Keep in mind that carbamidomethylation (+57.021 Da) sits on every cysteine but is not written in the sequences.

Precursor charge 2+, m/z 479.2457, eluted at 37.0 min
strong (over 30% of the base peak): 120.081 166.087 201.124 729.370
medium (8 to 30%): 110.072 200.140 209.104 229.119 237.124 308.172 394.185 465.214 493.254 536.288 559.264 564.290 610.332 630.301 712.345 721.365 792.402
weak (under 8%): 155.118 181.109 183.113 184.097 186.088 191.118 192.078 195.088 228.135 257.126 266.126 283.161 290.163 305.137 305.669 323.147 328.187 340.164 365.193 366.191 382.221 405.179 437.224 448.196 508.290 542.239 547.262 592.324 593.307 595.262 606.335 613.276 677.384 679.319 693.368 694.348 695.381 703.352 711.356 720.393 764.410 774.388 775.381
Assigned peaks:
- y1 +F, 166.09
- y2 +A, 237.12
- y5 +HGQ, 559.26
- y6 +A, 630.30
- y7 +V, 729.37
- y7++, 365.19
- b2 +N(deam)L, 229.12
- b3 +V, 328.19
- b5 +AH, 536.29
- b6 +G, 593.31
- b7 +Q, 721.37
- b8 +A, 792.40
- y4-NH3, 405.18
- y5-NH3, 542.24
- y6-NH3, 613.28
- y7-NH3, 712.35
- b7-H2O, 703.35
- b8-H2O, 774.39
- b8-NH3, 775.38
- a2, 201.12
- a5, 508.29
- a7, 693.37
- a8, 764.41
- int(AH-CO), 181.11
- int(GQ), 186.09
- int(HG), 195.09
- int(AH), 209.10
- int(GQA), 257.13
- int(AHG), 266.13
- int(VAH), 308.17
- int(HGQ), 323.15
- int(AHGQ), 394.19
- imm H, 110.07
- imm F, 120.08
Candidate: N(deam)LVAHGQAF (confident)
Modifications: deamidation on N1; Calculated monoisotopic mass: 956.4716 Da; Taxon: Homo sapiens; Neutral mass: 956.477 Da; Order taken from the database: N1-L2

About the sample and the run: Source organism: Homo sapiens. Method used for fragmentation: HCD.